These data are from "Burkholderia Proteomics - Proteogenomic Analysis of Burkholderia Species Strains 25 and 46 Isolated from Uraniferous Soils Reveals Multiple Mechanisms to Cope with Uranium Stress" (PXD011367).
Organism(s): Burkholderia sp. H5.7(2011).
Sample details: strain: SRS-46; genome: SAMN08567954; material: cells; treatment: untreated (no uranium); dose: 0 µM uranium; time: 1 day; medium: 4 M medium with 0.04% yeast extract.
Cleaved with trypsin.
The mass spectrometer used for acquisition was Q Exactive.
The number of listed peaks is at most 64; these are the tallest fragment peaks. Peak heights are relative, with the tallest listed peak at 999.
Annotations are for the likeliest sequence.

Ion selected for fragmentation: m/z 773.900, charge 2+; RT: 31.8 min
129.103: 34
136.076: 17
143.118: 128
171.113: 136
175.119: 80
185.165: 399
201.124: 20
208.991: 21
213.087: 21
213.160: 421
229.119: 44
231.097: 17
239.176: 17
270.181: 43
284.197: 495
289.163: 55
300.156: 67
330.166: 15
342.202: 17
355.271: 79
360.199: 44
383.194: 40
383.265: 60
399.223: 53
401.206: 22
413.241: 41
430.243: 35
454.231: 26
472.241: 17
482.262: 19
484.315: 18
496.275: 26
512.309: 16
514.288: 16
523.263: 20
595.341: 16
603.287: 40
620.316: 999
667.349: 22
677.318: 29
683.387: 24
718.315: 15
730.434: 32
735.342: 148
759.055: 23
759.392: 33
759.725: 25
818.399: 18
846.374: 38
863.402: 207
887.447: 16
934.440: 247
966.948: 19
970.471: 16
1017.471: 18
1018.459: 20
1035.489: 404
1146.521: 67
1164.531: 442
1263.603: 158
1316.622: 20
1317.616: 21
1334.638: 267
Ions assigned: imm. Y at 136.08 | internal VA-CO at 143.12 | internal VA at 171.11 | y1 at 175.12 | a2 at 185.17 | internal VE-CO at 201.12 | internal DP at 213.09 | b2 at 213.16 | internal VE at 229.12 | internal ET at 231.10 | internal VAV at 270.18 | b3 at 284.20 | y2 at 289.16 | internal AVE at 300.16 | internal VET at 330.17 | a4 at 355.27 | y3 at 360.20 | b4 at 383.27 | internal VAVE at 399.22 | internal AVET at 401.21 | a5 at 484.32 | b5 at 512.31 | y4 at 523.26 | b6-H2O at 595.34 | y5-NH3 at 603.29 | y5 at 620.32 | y6-NH3 at 718.32 | y6 at 735.34 | y7-NH3 at 846.37 | y7 at 863.40 | y8 at 934.44 | y9-H2O at 1017.47 | y9-NH3 at 1018.46 | y9 at 1035.49 | y10-H2O at 1146.52 | y10 at 1164.53 | y11 at 1263.60 | y12-H2O at 1316.62 | y12-NH3 at 1317.62 | y12 at 1334.64
Assignment: IVAVETAQDPYANR
Estimated probability: 0.99
Lower-ranked matches: none
Mods: none | Chemical formula: C67H107N19O23 | Theoretical neutral mass: 1545.7787 Da | Backbone bonds with an ion: 12 of 13